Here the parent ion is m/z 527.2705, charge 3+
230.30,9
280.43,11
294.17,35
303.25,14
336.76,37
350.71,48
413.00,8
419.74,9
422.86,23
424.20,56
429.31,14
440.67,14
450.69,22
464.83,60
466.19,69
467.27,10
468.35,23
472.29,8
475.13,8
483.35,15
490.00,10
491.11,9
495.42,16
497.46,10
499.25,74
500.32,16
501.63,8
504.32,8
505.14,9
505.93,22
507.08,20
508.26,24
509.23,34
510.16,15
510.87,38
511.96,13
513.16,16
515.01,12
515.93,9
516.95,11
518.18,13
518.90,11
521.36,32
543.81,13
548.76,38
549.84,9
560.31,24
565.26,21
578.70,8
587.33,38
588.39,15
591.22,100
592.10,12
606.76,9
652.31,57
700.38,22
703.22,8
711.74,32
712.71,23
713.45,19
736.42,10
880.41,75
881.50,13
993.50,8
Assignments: y3 +GAR (303.25) | y4 +Y (466.19) | y5 +V (565.26) | y6 +S (652.31) | y7 +C[Nethylmaleimide] (880.41) | y7^2+ (440.67) | y8 +L (993.50) | y8^2+ (497.46) | y9^2+ +Y (578.70) | b2 +[TMT6plex]-GH (424.20) | b3 +Y (587.33) | b3^2+ (294.17) | b4 +L (700.38) | b4^2+ (350.71) | b5^2+ +C[Nethylmaleimide] (464.83) | b6^2+ +S (508.26) | b10^2+ (703.22) | b6-H2O^2+ (499.25) | b7-H2O^2+ (548.76) | p-H2O^3+ (521.36) | y4 isotope (467.27) | b3 isotope (588.39) | y7 isotope (881.50)
Ranked matches:
  [TMT6plex]-GHYLC[Nethylmaleimide]SVYGAR (99%)
Formula: C68[13C]4H107N18[15N]O19S
Calculated monoisotopic mass: 1578.7816 Da
Mass error: +5.1 ppm
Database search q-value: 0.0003

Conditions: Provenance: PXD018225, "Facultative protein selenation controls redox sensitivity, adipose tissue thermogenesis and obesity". Organism of origin: Mus musculus. Protein digestion was performed with trypsin. Mass spectrometer LTQ Orbitrap Velos, fragmentation CID. Fragment m/z values are accurate only to about 0.5.